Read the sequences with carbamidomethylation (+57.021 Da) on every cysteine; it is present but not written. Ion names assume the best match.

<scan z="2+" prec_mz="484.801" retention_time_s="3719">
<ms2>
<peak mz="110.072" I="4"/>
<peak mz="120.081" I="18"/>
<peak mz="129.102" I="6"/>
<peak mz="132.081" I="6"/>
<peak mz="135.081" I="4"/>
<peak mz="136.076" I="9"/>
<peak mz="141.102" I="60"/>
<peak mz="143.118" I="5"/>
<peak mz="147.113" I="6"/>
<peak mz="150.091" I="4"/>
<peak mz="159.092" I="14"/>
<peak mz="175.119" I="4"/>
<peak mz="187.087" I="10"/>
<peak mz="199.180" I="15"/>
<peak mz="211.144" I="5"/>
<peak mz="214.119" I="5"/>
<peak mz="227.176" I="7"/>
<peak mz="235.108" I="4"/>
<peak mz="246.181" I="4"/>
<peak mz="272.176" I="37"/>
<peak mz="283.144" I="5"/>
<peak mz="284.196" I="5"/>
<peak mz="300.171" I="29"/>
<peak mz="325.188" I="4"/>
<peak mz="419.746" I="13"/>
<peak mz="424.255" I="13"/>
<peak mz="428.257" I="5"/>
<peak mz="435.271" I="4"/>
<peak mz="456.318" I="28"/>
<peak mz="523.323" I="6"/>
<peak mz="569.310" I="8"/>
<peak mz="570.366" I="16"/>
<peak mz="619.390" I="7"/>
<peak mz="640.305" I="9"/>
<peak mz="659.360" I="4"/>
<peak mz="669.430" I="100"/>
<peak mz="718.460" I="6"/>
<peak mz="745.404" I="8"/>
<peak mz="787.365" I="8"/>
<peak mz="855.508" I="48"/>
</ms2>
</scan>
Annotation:
129.102  y1-H2O
147.113  y1
159.092  immonium W
211.144  int. PL
214.119  int. VN
246.181  y2
272.176  a2
300.171  b2
325.188  int. NPL
419.746  y7-NH3^2
424.255  int. VNPL
428.257  y7^2
456.318  y4
570.366  y5
669.430  y6
855.508  y7
Rank 1: IWVNPLVK (confidence 0.99)
Modified residues: none | Molecular formula: C48H77N11O10 | Monoisotopic mass: 967.5855 Da | Share of listed intensity explained: 60% | Backbone bonds with an ion: 6 of 7 | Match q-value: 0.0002 | Source protein: FERM domain-containing protein 3 (Frmd3, A0A8I5ZT99) | Position in protein: 517-524 | Species: Rattus norvegicus | Order not shown by the fragments: P5-L6

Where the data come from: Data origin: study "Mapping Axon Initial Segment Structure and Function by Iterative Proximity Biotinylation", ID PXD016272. The sample was taken from Rattus norvegicus. Recorded for this sample: strain: Sprague-Dawley; material: primary hippocampal neurons; extract: streptavidin pull-down of biotinylated proteins. Protease used: trypsin. Fragmentation technique: HCD.